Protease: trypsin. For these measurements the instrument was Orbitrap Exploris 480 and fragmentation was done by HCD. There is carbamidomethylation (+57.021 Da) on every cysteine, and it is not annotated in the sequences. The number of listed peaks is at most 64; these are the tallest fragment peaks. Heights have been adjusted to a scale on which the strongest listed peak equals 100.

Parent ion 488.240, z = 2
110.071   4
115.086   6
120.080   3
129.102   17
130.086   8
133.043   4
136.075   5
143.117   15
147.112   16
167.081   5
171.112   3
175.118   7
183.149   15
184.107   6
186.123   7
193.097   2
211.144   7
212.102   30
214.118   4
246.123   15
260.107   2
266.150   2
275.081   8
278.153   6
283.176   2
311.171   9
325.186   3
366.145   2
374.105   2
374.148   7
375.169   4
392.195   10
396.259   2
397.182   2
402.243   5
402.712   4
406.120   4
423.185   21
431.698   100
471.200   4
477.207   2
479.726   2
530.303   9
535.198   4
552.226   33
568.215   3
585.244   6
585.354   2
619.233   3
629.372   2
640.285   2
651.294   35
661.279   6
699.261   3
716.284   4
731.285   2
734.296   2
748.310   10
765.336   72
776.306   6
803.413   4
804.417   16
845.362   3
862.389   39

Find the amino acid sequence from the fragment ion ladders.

Precursor m/z 488.240 at 2+ works out to 974.465 Da neutral mass.

Take water plus a proton (19.018) as the start and read the y series from the C-terminus:
y1 147.112: +128.094 = K
y2 278.153: +131.041 = M
y3 392.195: +114.042 = N
y4 552.226: +160.031 = C(+57.02)
y5 651.294: +99.068 = V
y6 765.336: +114.042 = N
y7 862.389: +97.053 = P
What is left from the last y ion to MH+: 113.08 = L/I

The b ions, taken from the N-terminus, build up from a proton (1.007):
b2 211.144: +210.137 = a mass that would fit L/I + P
b3 325.186: +114.042 = N

The sequence assigned to this spectrum is LPNVCNMK, and its computed mass is 974.468 Da. Caveat: nothing in these steps tells L from I.

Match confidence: confident, 99%
Fragment assignments:
431.70,y7²⁺
765.34,y6
862.39,y7
651.29,y5
552.23,y4
212.10,int PN
423.19,y7-NH3²⁺
129.10,y1-H2O
147.11,y1
183.15,a2
392.20,y3
748.31,y6-NH3
311.17,int PNV
130.09,y1-NH3
275.08,int CN
186.12,int NV-CO
374.15,int NVC
211.14,b2
184.11,int PN-CO
585.24,int PNVCN
278.15,y2
535.20,y4-NH3
133.04,immonium C(cam)
375.17,y3-NH3
471.20,int PNVC
716.28,int PNVCNM
406.12,int CNM
214.12,int NV
325.19,b3
845.36,y7-NH3
479.73,prec-NH3²⁺
260.11,int VC